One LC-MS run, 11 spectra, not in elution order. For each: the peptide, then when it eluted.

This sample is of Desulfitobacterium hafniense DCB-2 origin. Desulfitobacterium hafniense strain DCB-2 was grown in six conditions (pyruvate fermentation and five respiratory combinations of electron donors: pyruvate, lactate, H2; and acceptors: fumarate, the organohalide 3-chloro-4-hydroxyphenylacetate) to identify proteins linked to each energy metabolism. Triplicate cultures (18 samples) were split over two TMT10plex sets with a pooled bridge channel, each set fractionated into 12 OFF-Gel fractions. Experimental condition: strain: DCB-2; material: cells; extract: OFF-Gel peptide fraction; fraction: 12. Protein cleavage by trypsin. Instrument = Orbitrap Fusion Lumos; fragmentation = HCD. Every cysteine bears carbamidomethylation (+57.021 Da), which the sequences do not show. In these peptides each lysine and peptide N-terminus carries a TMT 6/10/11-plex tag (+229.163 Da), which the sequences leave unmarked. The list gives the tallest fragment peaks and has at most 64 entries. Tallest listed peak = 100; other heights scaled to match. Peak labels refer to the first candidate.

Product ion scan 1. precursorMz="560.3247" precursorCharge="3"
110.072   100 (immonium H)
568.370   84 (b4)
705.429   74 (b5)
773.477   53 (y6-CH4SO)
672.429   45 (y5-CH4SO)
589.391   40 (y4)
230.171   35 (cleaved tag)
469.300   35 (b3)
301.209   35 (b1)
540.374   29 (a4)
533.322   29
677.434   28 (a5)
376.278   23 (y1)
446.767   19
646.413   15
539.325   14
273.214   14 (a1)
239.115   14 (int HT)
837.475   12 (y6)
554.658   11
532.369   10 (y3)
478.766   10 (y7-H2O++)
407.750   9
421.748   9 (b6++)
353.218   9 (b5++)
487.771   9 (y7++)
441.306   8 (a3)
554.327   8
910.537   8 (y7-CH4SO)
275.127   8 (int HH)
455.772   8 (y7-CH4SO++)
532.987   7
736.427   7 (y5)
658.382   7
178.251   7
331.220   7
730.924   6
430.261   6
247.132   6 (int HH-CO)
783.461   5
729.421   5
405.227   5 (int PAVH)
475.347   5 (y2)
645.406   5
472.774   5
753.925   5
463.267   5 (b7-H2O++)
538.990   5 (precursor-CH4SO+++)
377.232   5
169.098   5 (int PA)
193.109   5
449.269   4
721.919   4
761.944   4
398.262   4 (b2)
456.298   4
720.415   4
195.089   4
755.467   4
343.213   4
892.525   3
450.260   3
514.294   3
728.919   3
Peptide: APAVHHTM(ox)GGVK
Confidence: 99%
RT (min): 47.2

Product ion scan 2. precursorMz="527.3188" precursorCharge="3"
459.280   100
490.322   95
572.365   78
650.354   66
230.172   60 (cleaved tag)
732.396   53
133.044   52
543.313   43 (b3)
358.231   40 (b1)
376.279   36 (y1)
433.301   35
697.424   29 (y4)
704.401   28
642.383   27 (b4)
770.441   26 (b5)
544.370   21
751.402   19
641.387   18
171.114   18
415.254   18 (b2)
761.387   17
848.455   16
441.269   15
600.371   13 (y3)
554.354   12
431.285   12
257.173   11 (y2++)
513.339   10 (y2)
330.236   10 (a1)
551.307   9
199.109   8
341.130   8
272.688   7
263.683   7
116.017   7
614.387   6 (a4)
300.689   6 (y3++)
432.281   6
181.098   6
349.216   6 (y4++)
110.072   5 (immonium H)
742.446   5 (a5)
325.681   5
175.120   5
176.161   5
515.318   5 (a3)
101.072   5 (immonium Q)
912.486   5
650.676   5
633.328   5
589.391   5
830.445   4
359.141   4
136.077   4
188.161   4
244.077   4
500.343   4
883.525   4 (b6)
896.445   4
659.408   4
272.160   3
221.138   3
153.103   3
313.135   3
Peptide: QGQVQLPSHK
Confidence: 99%
RT (min): 61.0

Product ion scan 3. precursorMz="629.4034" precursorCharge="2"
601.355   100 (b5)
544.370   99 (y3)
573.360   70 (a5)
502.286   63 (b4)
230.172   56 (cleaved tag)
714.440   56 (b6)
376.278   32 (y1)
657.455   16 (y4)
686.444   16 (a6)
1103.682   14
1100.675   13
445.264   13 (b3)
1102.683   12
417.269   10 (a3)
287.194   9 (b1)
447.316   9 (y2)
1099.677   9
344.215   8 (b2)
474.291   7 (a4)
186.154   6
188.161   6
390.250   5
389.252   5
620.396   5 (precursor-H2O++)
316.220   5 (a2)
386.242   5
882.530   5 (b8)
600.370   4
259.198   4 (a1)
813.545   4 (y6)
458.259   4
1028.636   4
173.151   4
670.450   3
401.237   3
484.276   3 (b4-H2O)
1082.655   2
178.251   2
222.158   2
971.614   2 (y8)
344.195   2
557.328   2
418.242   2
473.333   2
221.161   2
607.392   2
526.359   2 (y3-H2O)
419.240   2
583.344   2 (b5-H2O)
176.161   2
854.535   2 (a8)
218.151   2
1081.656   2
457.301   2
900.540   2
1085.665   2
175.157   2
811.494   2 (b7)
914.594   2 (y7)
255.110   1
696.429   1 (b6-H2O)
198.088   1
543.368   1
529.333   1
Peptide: GGTGVIPAK
Confidence: 99%
RT (min): 69.6

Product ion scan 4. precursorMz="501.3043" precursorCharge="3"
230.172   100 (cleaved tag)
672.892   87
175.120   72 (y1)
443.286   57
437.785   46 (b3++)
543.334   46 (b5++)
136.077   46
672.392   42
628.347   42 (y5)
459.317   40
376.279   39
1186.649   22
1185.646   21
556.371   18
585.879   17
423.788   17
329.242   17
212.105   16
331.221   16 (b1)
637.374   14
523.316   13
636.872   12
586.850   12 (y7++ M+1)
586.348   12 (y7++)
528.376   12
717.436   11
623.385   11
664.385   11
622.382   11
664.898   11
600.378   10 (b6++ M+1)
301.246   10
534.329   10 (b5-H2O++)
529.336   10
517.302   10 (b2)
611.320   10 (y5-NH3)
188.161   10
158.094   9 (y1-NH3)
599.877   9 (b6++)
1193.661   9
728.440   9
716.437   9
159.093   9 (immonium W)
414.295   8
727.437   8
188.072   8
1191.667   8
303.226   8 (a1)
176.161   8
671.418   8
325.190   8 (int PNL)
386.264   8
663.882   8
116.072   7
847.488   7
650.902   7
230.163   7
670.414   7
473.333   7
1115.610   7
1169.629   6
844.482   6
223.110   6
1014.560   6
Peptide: TWKPNLQ(deam)R
Confidence: 99%
RT (min): 70.4

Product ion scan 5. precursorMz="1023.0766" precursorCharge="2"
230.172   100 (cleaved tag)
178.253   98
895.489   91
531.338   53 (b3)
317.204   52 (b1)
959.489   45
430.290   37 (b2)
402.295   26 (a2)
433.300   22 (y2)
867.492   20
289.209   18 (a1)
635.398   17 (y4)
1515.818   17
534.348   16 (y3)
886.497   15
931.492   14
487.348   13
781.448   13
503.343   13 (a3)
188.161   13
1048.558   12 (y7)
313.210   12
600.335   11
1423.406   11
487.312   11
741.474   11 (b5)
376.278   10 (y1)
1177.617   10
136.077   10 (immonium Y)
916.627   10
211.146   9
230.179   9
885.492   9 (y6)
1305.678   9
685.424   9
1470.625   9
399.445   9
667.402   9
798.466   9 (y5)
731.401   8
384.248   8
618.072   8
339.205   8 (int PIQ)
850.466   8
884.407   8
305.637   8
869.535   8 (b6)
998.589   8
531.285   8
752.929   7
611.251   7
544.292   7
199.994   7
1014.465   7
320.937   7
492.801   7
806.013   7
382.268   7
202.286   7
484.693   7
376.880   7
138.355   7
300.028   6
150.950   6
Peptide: SITPIQQYSYTTGK
Confidence: 99%
RT (min): 85.1

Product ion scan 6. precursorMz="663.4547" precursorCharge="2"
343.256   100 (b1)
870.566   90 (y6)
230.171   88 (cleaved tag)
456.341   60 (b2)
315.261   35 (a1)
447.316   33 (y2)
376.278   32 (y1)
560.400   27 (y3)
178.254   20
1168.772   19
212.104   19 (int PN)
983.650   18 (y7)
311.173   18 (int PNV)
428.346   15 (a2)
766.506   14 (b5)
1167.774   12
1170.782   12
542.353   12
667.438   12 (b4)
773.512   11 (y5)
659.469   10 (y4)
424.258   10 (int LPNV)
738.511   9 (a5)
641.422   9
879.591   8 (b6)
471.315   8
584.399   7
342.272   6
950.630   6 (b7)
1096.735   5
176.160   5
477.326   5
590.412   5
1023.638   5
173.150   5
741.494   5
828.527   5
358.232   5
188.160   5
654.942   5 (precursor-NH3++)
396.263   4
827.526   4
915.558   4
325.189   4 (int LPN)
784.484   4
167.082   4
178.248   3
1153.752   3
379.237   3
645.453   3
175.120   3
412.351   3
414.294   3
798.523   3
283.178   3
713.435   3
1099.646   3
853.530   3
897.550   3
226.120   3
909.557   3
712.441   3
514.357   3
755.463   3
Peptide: LLPNVLAK
Confidence: 99%
RT (min): 104.1

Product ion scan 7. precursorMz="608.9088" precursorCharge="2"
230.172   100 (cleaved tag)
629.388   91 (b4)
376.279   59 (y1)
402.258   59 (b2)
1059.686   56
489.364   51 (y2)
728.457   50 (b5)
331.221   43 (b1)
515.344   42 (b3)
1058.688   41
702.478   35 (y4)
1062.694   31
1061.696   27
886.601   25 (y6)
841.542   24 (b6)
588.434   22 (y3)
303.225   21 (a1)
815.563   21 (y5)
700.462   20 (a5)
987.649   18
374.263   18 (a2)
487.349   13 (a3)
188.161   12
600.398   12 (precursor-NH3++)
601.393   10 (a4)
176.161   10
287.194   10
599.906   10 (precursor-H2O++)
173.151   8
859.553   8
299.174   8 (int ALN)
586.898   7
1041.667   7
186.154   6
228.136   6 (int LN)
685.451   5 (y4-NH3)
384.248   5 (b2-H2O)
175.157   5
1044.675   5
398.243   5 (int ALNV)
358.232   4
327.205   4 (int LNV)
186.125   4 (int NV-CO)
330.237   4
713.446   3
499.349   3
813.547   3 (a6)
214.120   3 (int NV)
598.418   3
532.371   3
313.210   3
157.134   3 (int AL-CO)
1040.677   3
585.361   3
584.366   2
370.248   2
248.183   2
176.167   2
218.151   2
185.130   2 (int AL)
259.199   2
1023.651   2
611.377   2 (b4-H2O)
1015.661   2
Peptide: TALNVLK
Confidence: 99%
RT (min): 84.1

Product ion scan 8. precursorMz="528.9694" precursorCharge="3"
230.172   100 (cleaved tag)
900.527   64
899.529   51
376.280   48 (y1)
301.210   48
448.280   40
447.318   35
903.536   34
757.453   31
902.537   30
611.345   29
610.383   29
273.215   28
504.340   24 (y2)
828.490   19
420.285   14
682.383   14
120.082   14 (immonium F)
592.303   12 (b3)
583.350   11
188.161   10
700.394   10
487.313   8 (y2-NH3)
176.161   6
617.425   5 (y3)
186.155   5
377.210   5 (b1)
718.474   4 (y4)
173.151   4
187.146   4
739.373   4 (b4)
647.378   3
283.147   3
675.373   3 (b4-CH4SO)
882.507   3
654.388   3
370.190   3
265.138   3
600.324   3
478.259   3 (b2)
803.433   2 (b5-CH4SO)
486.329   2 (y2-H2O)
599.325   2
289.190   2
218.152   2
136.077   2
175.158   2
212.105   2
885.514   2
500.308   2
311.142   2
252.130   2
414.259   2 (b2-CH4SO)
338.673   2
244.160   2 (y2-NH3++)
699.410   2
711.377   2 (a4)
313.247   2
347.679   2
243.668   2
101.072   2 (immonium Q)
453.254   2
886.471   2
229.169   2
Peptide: M(ox)TNFQTIQK
Confidence: 99%
RT (min): 71.1

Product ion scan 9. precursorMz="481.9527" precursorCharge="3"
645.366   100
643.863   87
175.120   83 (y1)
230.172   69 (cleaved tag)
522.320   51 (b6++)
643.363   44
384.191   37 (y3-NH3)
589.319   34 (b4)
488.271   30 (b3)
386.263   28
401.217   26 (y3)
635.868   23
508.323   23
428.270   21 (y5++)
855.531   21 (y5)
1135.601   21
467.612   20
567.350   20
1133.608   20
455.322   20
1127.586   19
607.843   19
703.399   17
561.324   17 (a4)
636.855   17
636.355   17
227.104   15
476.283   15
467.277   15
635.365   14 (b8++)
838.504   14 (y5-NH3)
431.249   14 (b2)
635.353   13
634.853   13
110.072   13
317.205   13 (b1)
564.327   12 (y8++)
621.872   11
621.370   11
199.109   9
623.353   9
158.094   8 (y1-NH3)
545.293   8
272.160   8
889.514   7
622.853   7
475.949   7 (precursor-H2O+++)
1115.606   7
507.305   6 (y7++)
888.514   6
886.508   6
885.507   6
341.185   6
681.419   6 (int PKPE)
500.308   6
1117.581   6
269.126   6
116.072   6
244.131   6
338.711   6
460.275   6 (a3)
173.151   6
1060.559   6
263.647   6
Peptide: SNGTPKPER
Confidence: 99%
RT (min): 44.0

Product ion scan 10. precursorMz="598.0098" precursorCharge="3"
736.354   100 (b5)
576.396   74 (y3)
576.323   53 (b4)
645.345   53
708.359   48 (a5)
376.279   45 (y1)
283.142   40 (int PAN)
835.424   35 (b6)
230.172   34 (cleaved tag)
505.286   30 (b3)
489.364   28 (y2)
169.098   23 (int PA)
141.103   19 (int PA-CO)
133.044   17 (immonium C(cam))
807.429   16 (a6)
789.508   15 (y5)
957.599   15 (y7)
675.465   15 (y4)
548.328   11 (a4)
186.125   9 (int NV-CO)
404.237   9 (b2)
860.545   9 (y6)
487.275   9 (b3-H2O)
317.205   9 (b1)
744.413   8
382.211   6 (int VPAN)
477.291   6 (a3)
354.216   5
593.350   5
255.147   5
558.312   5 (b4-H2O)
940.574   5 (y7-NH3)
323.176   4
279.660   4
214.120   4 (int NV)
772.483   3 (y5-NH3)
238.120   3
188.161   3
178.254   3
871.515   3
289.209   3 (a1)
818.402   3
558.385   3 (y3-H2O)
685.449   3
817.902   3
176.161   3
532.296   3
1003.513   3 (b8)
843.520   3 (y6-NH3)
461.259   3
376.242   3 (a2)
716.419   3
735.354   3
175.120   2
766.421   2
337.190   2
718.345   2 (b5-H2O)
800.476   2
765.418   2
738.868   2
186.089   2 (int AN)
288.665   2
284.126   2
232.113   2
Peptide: SSTACVPANVSLK
Confidence: 99%
RT (min): 77.1

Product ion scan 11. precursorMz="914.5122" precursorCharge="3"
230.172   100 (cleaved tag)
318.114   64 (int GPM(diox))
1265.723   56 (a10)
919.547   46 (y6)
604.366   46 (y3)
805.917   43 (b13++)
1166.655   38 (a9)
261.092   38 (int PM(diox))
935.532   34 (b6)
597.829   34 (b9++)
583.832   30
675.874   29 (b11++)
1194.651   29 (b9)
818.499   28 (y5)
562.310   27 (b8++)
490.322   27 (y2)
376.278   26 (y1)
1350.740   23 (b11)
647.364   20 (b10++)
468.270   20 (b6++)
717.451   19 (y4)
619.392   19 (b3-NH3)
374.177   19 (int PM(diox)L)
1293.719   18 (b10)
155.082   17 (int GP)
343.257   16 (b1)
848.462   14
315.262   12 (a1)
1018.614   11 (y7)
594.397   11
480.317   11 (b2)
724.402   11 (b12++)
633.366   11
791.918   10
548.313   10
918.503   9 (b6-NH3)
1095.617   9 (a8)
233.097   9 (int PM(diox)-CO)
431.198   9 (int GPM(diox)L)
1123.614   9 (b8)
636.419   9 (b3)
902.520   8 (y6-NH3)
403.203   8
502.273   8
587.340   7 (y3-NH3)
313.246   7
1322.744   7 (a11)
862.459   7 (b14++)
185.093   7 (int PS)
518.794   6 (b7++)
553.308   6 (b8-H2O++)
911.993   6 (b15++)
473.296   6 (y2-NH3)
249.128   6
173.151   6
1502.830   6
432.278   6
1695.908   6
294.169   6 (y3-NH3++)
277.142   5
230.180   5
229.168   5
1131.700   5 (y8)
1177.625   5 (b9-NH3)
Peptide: IHRPSDTSAVGPM(diox)LVTTLNNK
Confidence: 90%
RT (min): 81.4